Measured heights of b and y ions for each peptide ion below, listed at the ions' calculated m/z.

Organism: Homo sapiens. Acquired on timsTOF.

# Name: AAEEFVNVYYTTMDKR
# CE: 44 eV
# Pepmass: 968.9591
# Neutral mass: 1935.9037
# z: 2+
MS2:
1. 1389.683 | 20 y11
2. 1290.615 | 39 y10
3. 1186.542 | 50 b10
4. 1176.572 | 99 y9
5. 1077.503 | 47 y8
6. 1023.478 | 28 b9
7. 914.440 | 63 y7
8. 860.415 | 42 b8
9. 761.346 | 63 b7
10. 751.377 | 39 y6
11. 650.329 | 44 y5
12. 647.304 | 65 b6
13. 549.281 | 28 y4
14. 548.235 | 69 b5
15. 401.167 | 77 b4
16. 303.214 | 100 y2

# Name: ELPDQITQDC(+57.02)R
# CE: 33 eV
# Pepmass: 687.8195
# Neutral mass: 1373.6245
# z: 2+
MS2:
1. 1132.505 | 58 y9
2. 1040.490 | 33 b9
3. 1035.452 | 37 y8
4. 925.463 | 23 b8
5. 920.425 | 39 y7
6. 797.404 | 10 b7
7. 792.367 | 28 y6
8. 696.356 | 31 b6
9. 679.283 | 100 y5
10. 583.272 | 16 b5
11. 578.235 | 70 y4
12. 455.214 | 26 b4
13. 450.177 | 35 y3
14. 335.150 | 20 y2
15. 243.134 | 25 b2

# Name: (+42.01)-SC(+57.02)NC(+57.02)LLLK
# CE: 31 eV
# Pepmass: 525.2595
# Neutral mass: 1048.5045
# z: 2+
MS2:
1. 920.469 | 61 y7
2. 903.406 | 14 b7
3. 790.322 | 24 b6
4. 760.439 | 100 y6
5. 677.238 | 36 b5
6. 646.396 | 89 y5
7. 564.154 | 73 b4
8. 486.365 | 26 y4
9. 404.123 | 40 b3
10. 373.281 | 75 y3
11. 260.197 | 56 y2

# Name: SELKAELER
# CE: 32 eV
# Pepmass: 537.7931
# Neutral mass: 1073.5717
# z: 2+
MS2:
1. 900.467 | 34 b8
2. 858.504 | 46 y7
3. 771.425 | 23 b7
4. 745.420 | 50 y6
5. 658.341 | 23 b6
6. 617.325 | 100 y5
7. 546.288 | 57 y4
8. 529.298 | 21 b5
9. 417.246 | 23 y3
10. 330.166 | 34 b3
11. 304.162 | 27 y2

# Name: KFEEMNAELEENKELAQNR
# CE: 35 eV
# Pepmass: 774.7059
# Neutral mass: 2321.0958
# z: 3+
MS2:
1. 1350.588 | 29 b11
2. 1230.607 | 26 y10
3. 1221.546 | 50 b10
4. 1101.565 | 66 y9
5. 1097.508 | 55 y18++
6. 1092.503 | 52 b9
7. 1023.973 | 43 y17++
8. 979.419 | 37 b8
9. 972.522 | 60 y8
10. 959.452 | 73 y16++
11. 894.931 | 55 y15++
12. 861.388 | 52 b14++
13. 858.479 | 34 y7
14. 850.376 | 79 b7
15. 829.411 | 61 y14++
16. 772.389 | 84 y13++
17. 736.871 | 55 y12++
18. 730.384 | 91 y6
19. 675.798 | 70 b11++
20. 672.349 | 71 y11++
21. 665.296 | 52 b5
22. 601.342 | 57 y5
23. 551.286 | 100 y9++
24. 534.256 | 52 b4
25. 490.213 | 71 b8++
26. 488.258 | 48 y4
27. 486.765 | 84 y8++
28. 417.220 | 42 y3
29. 405.213 | 38 b3
30. 276.171 | 65 b2